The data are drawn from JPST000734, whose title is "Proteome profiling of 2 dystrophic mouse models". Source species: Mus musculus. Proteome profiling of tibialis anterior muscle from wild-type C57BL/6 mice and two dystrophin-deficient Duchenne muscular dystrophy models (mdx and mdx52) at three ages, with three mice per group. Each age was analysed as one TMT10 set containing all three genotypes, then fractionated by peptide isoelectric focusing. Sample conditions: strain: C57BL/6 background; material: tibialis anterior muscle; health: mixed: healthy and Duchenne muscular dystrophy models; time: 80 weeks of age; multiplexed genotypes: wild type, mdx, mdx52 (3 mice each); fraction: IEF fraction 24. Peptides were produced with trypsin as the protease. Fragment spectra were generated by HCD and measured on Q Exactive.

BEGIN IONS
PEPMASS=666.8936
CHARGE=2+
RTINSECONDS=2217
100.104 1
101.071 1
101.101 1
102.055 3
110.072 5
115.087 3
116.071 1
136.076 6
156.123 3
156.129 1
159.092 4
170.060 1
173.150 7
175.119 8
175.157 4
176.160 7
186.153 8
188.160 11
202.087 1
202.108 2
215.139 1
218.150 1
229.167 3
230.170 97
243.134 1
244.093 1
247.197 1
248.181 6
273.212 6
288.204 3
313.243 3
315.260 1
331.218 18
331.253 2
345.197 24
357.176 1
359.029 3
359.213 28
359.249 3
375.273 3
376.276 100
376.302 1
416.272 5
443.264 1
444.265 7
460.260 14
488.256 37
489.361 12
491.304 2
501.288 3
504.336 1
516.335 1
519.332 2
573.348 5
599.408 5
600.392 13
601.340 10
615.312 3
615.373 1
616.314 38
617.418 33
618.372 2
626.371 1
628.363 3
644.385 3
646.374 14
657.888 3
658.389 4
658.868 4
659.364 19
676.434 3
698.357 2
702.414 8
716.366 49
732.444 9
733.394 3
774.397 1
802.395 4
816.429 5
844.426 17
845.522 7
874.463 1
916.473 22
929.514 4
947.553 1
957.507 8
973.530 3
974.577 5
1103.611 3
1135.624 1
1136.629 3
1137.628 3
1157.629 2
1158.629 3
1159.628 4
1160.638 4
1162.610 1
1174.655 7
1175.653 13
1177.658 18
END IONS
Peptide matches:
1. [TMT6plex]-EELN[Deamidated]QLK[TMT6plex]	50%
2. [TMT6plex]-EEIN[Deamidated]QLK[TMT6plex]	50%
Interpreted peaks (best match): immonium Q 101.071 | immonium E 102.055 | internal-EL-CO 215.139 | intact tag 230.170 | internal-EL 243.134 | internal-N[Deamidated]Q 244.093 | a1 331.218 | internal-LN[Deamidated]Q 357.176 | b1 359.213 | y1-NH3 359.249 | y1 376.276 | a2 460.260 | b2 488.256 | y2 489.361 | a3 573.348 | y3-H2O 599.408 | y3-NH3 600.392 | b3 601.340 | y3 617.418 | p-H2O 2+ 657.888 | p-H2O 2+ iso1 658.389 | b4-H2O 698.357 | b4 716.366 | y4 732.444 | a5 816.429 | b5 844.426 | y5 845.522 | a6 929.514 | b6 957.507 | y6 974.577